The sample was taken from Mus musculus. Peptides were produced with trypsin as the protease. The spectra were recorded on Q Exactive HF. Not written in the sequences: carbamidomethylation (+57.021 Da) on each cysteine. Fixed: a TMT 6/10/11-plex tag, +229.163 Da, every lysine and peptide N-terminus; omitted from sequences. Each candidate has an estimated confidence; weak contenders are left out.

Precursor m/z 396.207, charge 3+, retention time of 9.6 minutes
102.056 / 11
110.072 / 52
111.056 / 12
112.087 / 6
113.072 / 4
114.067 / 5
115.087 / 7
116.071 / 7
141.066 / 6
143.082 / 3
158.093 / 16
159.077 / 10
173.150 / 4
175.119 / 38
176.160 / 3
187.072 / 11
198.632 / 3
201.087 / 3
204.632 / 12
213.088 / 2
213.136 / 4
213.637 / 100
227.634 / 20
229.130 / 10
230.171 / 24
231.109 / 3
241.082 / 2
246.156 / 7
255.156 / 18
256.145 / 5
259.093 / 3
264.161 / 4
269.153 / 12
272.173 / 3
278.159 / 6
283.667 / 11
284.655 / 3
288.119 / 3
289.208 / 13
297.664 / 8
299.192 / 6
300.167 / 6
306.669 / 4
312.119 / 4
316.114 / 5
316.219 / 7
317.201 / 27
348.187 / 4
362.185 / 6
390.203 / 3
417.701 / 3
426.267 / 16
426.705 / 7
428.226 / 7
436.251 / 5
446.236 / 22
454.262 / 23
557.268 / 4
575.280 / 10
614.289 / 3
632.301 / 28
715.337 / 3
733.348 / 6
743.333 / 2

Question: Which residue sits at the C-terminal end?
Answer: R (arginine).

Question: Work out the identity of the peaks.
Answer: immonium E 102.056 | immonium H 110.072 | immonium R-NH3 112.087 | int AA-CO 115.087 | int TG-H2O 141.066 | int AA 143.082 | y1-NH3 158.093 | int TG 159.077 | y1 175.119 | int GE 187.072 | int EA 201.087 | b2²⁺ 227.634 | y2-NH3 229.130 | tag ion 230.171 | int EE-H2O 241.082 | y2 246.156 | int EE 259.093 | b3-H2O²⁺ 269.153 | b3²⁺ 278.159 | int TGE 288.119 | a1 289.208 | b4-H2O²⁺ 297.664 | y3-NH3 300.167 | b4²⁺ 306.669 | int GEE 316.114 | b1 317.201 | b5-H2O²⁺ 362.185 | precursor-H2O³⁺ 390.203 | a2 426.267 | b6-H2O²⁺ 426.705 | y4-H2O 428.226 | b2-H2O 436.251 | y4 446.236 | b2 454.262 | y5-H2O 557.268 | y5 575.280 | y6-H2O 614.289 | y6 632.301 | y7-H2O 715.337 | y7 733.348

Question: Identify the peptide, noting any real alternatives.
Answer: SHTGEEAAR (99%)

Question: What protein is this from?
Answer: Copine-2 (Cpne2, P59108), residues 492 to 500.